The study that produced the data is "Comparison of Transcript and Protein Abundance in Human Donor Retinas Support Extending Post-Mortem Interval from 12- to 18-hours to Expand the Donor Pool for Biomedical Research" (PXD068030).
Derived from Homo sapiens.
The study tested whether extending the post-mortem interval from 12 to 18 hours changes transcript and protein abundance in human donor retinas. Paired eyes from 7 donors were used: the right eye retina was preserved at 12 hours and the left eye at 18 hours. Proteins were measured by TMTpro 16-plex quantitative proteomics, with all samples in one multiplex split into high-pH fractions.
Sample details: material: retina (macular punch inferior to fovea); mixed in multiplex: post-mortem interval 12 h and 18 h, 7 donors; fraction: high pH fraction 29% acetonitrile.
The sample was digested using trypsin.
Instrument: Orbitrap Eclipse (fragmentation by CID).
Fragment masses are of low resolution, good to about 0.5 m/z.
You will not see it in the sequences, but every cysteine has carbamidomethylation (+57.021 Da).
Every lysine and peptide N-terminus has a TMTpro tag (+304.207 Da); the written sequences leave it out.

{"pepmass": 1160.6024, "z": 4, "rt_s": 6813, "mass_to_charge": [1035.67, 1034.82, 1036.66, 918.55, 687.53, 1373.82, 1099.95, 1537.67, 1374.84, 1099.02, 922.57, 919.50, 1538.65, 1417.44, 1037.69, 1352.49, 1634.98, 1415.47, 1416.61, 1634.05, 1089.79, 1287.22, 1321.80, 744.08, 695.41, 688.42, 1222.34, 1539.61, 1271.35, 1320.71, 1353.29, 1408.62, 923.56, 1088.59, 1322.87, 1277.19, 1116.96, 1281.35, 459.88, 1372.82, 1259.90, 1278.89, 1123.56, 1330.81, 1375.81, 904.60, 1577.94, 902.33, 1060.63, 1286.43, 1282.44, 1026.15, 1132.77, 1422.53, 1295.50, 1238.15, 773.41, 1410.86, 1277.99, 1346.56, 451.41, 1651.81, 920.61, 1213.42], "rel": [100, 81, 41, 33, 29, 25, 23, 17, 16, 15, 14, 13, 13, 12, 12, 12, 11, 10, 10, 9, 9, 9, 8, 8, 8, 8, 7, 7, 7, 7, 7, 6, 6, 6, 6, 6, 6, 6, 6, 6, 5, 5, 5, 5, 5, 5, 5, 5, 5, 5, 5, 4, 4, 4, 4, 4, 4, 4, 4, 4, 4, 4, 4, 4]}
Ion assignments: y1 = 451.41; y5 2+ = 459.88; y10 2+ = 687.53; b3 = 695.41; y11 2+ = 744.08; y5 = 918.55; y5 13C = 919.50; b5 = 922.57; b5 13C = 923.56; y17 2+ = 1034.82; b6 = 1035.67; b6 13C = 1036.66; y7 = 1088.59; y18 2+ = 1099.02; b7 = 1132.77; b19 2+ = 1222.34; b9 = 1320.71; y22 2+ = 1352.49; y10 = 1373.82; y10 13C = 1374.84; b27 2+ = 1634.05
Plausible peptides:
- YNLNLLPGMSEDGVEYDDLEPNSLAVIPGMGIPEQLK (0.90)
Molecular formula: C194[13C]14H330N44[15N]4O66S2
Calculated mass: 4638.3734 Da
Mass error: +1.5 ppm
Explained intensity: 60%
Bonds covered: 13 of 36
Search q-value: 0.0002
Protein's organism: Homo sapiens
Order not fixed by the main ion series: Y1-L3, N4-L5, G8-M9, S10-E15, Y16-L19, P21-V26, P28-M30, G31-I32, P33-L36